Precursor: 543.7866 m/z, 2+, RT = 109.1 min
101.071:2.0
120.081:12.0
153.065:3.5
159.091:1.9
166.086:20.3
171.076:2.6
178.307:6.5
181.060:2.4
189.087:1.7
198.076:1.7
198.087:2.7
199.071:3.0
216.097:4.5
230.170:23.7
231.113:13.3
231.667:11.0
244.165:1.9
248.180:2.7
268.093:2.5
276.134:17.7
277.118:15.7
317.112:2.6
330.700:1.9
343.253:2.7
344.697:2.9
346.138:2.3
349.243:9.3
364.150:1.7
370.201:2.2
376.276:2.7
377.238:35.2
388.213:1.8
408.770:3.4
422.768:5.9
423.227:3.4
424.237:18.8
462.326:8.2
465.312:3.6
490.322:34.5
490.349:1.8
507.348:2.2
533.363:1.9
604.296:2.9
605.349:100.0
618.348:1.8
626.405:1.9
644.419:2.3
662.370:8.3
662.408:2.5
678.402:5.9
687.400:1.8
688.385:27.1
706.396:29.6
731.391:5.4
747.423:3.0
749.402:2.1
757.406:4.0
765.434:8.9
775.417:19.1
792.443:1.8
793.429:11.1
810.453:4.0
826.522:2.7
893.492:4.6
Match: (+229.16)-FIDTSQF - secure
Modified residues: a TMT 6/10/11-plex tag on the N-terminus | Monoisotopic mass: 1085.5596 Da | Precursor error: -0.9 ppm | Share of listed intensity explained: 71% | Cleavages seen: 6 of 6 | Termini: one end was not made by the enzyme | Residues whose order the peaks leave open: none
Identified fragments:
ion	m/z
imm Q	101.071
imm F	120.081
y1+	166.086
internal-TS-H2O	171.076
internal-TS	189.087
internal-SQ-H2O	198.087
internal-SQ	216.097
tag ion	230.170
y2-H2O+	276.134
y2-NH3+	277.118
a1+	349.243
y3-NH3+	364.150
b1+	377.238
a2+	462.326
b2+	490.322
b3+	605.349
a4+	678.402
b4-H2O+	688.385
b4+	706.396
a5+	765.434
b5-H2O+	775.417
b5+	793.429

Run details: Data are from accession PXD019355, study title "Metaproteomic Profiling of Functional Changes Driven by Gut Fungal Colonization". This one is from Mus musculus. Recorded for this sample: material: jejunal tissue. Protease for the digest: trypsin. Instrument = Orbitrap Fusion Lumos; fragmentation = HCD.